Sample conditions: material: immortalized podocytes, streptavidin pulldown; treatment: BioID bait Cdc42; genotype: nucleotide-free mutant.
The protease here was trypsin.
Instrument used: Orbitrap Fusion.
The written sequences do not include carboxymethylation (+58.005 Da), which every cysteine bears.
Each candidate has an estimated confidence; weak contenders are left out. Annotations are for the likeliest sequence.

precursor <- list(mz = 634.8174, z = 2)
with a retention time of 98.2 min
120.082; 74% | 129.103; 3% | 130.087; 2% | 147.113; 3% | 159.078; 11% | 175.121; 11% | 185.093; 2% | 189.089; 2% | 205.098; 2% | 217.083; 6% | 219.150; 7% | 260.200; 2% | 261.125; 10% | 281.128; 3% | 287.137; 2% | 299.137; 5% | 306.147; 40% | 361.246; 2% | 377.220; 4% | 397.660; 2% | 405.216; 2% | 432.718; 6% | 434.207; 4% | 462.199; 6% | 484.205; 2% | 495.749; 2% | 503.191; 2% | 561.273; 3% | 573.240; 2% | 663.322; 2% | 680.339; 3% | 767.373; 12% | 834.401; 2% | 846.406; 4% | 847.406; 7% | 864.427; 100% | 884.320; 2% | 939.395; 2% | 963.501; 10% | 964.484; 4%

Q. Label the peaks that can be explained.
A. 175.121 is y1+ +R, 680.339 is y5+, 767.373 is y6+ +S, 864.427 is y7+ +P, 432.718 is y7++, 963.501 is y8+ +V, 159.078 is b2+ +TG, 306.147 is b3+ +F, 405.216 is b4+ +V, 287.137 is y2-NH3+, 847.406 is y7-NH3+, 377.220 is a4+, 185.093 is int PS, 205.098 is int GF, 281.128 is int PSN-H2O, 299.137 is int PSN, 462.199 is int PSNY, 561.273 is int PSNYV, 120.082 is Imm-F

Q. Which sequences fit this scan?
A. TGFVPSNYVER (0.99)

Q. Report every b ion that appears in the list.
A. b2, b3 and b4.